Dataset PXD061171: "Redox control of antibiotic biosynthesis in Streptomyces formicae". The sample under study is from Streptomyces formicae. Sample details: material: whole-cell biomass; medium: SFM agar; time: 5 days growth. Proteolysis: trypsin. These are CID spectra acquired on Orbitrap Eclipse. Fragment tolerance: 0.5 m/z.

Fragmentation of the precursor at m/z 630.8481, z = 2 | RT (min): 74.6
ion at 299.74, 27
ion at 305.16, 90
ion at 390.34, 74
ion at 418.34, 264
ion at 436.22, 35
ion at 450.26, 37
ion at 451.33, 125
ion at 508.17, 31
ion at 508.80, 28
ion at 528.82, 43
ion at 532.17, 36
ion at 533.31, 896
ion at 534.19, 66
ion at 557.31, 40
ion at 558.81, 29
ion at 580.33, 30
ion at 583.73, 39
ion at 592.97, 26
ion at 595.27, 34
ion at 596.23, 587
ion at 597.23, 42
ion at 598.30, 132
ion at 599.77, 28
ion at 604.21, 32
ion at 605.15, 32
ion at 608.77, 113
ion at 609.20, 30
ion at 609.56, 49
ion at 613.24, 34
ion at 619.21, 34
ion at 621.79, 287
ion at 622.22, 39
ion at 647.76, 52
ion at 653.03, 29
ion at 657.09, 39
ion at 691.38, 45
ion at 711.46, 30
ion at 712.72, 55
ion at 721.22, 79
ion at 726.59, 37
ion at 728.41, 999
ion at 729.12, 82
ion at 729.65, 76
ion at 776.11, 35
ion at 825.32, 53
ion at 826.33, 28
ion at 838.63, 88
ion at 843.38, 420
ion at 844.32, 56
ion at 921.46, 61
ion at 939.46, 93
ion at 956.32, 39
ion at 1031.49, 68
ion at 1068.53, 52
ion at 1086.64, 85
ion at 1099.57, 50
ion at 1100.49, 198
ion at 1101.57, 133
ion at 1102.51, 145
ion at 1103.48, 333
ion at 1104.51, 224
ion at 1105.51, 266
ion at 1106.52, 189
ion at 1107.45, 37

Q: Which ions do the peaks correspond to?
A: {"y2-NH3": 305.16, "a1": 390.34, "b1": 418.34, "b2": 533.31, "b2 13C": 534.19, "parent-H2O++": 621.79, "b4": 691.38, "y6-NH3": 711.46, "y6": 728.41, "b5": 838.63, "y7": 843.38, "y7 13C": 844.32, "b6-H2O": 921.46, "b6": 939.46, "b7-H2O": 1068.53, "b7": 1086.64}

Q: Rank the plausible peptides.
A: [TMTpro]-IDASFTFR [99%]

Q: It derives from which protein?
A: Peptidase S8/S53 domain-containing protein (KY5_5080, A0A291QEW0), residues 1000 to 1007.

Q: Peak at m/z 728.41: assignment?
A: The signal at m/z 728.41 is annotated y6: the last 6 residues (ASFTFR), charge 1+.

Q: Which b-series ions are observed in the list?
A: b1, b2, b4, b5, b6 and b7.